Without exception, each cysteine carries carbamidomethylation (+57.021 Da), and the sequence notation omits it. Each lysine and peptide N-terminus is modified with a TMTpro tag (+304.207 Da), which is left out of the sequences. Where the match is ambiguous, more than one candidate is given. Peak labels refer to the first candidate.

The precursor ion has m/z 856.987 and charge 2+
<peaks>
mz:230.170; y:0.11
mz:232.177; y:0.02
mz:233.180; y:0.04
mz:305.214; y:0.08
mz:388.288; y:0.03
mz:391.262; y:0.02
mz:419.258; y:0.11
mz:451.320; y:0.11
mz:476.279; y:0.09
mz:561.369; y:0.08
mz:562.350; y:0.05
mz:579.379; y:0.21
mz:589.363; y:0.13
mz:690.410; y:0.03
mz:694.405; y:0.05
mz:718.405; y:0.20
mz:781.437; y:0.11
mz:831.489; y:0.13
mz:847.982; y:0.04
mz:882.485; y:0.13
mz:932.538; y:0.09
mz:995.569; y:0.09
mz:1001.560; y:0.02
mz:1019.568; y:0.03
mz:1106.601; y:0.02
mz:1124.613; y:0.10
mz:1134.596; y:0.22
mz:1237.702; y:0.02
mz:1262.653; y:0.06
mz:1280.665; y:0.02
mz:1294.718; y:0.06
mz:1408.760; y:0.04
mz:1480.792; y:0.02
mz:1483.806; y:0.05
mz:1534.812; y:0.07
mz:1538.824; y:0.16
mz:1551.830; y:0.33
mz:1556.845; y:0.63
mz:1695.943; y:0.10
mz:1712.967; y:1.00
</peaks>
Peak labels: tag ion 305.21; a1 391.26; b1 419.26; y1 451.32; b2 476.28; a3 561.37; y2-17 562.35; y2 579.38; b3 589.36; a4 690.41; y3 694.41; b4 718.41; y4 781.44; b5 831.49; parent-18^2+ 847.98; y5 882.49; b6 932.54; y6 995.57; b7-18 1001.56; b7 1019.57; y7-18 1106.60; y7 1124.61; b8 1134.60; y8 1237.70; b9 1262.65; y9 1294.72; parent 1712.97
First choice: NGIELTSDQK (very strong)
PTMs: only the fixed ones | Elemental formula: C61[13C]14H127N15[15N]4O25 | Calculated mass: 1711.9602 Da | Intensity explained: 67% | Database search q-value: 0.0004

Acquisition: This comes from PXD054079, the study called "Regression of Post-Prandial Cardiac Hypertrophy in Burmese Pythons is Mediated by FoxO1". The sample was sourced from Python bivittatus. Recorded for this sample: material: heart ventricle tissue; mixed: pooled feeding timepoints (TMT multiplex). Digest: trypsin. Instrument | Q Exactive HF-X. The peak lists were processed by MaxQuant, which moves fragments of known charge to their 1+ m/z.